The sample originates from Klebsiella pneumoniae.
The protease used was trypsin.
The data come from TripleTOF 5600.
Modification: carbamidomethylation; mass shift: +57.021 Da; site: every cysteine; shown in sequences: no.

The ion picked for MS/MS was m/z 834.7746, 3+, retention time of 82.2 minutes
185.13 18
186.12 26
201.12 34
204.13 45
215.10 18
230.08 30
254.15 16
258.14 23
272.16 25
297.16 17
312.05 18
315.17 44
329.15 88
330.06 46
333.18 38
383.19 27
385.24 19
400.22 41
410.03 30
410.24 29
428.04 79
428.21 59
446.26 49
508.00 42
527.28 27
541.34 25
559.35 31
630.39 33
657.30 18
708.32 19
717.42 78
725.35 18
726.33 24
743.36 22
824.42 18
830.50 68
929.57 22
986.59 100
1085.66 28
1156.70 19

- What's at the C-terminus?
  K (lysine).

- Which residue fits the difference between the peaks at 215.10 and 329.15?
  Observed difference: 114.05. Matching residue: asparagine (N). Residue mass: 114.04.

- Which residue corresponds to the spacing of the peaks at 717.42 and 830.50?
  The distance between the peaks is 113.08, which fits the residue mass of leucine or isoleucine (L/I), 113.08.

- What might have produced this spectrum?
  VDNVVDTVGAGDGFAVGVISALLEGK, confident, 99%

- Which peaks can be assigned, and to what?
  185.13 is internal AL, 186.12 is y2-H2O, 201.12 is internal TV, 204.13 is y2, 215.10 is b2, 230.08 is internal DN, 254.15 is internal ISA-H2O, 258.14 is internal TVG, 272.16 is internal ISA, 315.17 is y3-H2O, 329.15 is b3, 333.18 is y3, 385.24 is internal ISAL, 400.22 is a4, 428.21 is b4, 446.26 is y4, 527.28 is b5, 541.34 is y5-H2O, 559.35 is y5, 630.39 is y6, 717.42 is y7, 725.35 is b7-H2O, 726.33 is b7-NH3, 743.36 is b7, 824.42 is b8-H2O, 830.50 is y8, 929.57 is y9, 986.59 is y10, 1085.66 is y11, 1156.70 is y12

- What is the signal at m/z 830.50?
  The peak at m/z 830.50 belongs to y8, i.e. the last 8 residues (ISALLEGK), charge 1+.

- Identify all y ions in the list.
  y2, y3, y4, y5, y6, y7, y8, y9, y10, y11 and y12.

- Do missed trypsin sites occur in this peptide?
  Count: 0.